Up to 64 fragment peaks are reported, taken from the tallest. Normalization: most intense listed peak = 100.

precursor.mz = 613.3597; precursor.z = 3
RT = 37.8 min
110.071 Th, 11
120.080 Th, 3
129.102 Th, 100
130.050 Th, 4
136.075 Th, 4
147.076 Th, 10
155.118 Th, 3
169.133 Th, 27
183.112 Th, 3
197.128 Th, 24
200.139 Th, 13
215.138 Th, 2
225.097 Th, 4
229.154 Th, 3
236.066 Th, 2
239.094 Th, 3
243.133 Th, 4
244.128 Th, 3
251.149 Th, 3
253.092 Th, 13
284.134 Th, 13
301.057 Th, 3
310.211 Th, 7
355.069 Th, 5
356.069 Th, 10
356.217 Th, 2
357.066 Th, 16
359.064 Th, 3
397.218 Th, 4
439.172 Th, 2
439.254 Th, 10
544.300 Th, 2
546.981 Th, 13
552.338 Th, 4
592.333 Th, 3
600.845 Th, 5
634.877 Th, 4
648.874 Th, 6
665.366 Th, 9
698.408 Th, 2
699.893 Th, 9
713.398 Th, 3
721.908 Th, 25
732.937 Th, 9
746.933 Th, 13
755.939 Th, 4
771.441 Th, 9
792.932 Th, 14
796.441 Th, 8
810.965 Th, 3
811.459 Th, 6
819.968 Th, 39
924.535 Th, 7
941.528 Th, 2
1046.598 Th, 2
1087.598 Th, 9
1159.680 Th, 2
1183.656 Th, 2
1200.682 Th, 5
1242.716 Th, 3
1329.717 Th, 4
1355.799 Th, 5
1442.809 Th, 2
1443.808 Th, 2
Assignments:
y1 +Q 147.076
y2 +H 284.134
y3 +L 397.218
y7 796.441
y8 +K 924.535
y9 +Y 1087.598
y9^2+ 544.300
y10 +L 1200.682
y10^2+ 600.845
y11 +E 1329.717
y11^2+ 665.366
y12 +I 1442.809
y12^2+ 721.908
y13^2+ +V 771.441
y14^2+ +P 819.968
y14^3+ 546.981
b2 +AK 200.139
y1-17 130.050
y10-17 1183.656
y10-17^2+ 592.333
y12-17^2+ 713.398
y14-18^2+ 810.965
y14-17^2+ 811.459
b2-17 183.112
b11-17^2+ 634.877
internal-PVI 310.211
internal-IEL 356.217
internal-PVIE 439.254
internal-PVIEL 552.338
H immonium 110.071
Y immonium 136.075
y12 M+1 1443.808
Rank 1: AKPVIELYKSRGVLHQ
Confidence in the match: 99%
Modifications: none
Elemental formula: C84H140N24O22
Calculated monoisotopic mass: 1837.0574 Da
Error: -0.1 ppm
Protein match: Adenylate kinase 4, mitochondrial (AK4, P27144)
Organism: Homo sapiens
Order not shown by the fragments: A1-K2, S10-V13

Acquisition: This one is from Homo sapiens. Sample conditions: material: tumor tissue; clinical group: clear cell renal cell carcinoma; extract: HLA class II peptides (Tü39 and L243 immunoprecipitation). The peptides were not produced by a protease digestion step. Recorded with HCD fragmentation (instrument: LTQ Orbitrap).